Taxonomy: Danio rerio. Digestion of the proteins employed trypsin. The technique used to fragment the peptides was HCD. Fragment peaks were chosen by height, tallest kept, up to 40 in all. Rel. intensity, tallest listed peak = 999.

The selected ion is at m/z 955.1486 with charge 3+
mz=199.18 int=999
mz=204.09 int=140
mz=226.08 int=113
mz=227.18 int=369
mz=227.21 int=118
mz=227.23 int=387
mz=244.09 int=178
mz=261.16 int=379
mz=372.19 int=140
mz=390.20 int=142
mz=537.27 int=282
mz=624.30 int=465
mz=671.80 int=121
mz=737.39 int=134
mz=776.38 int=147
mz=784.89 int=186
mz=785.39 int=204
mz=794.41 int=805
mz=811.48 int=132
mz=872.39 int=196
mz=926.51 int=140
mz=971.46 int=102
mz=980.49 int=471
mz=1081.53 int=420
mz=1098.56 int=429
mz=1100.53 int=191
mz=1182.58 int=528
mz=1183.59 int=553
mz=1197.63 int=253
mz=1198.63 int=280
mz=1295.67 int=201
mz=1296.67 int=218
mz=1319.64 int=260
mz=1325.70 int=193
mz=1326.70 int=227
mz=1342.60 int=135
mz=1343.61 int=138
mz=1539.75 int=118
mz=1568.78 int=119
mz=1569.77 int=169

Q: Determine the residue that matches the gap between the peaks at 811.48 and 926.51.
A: They sit 115.03 apart, and that matches asparagine (N) with deamidation (residue mass 115.03).

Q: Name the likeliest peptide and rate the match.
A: LISNINRN[+0.9840]GDVQNELTTWGLSFENK
Estimated confidence: high

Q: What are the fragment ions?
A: a2 at 199.18, int(NE-18) at 226.08, b2 at 227.18, int(NE) at 244.09, y2 at 261.16, y3-18 at 372.19, y3 at 390.20, y4 at 537.27, y5 at 624.30, y6 at 737.39, b14^2 at 784.89, b14^2+i at 785.39, y7 at 794.41, b7 at 811.48, b8 at 926.51, y8 at 980.49, y9 at 1081.53, b10 at 1098.56, y10 at 1182.58, y10+i at 1183.59, b11 at 1197.63, b11+i at 1198.63, y11 at 1295.67, y11+i at 1296.67, b14 at 1568.78, b14+i at 1569.77

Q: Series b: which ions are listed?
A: b2, b7, b8, b10, b11 and b14.

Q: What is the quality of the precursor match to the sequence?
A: The m/z calculates to 955.1455, so the error is +3.2 ppm.

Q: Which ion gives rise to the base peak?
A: The peak at m/z 199.18 is the ion a2, which here means the first 2 residues (LI), charge 1+, minus CO.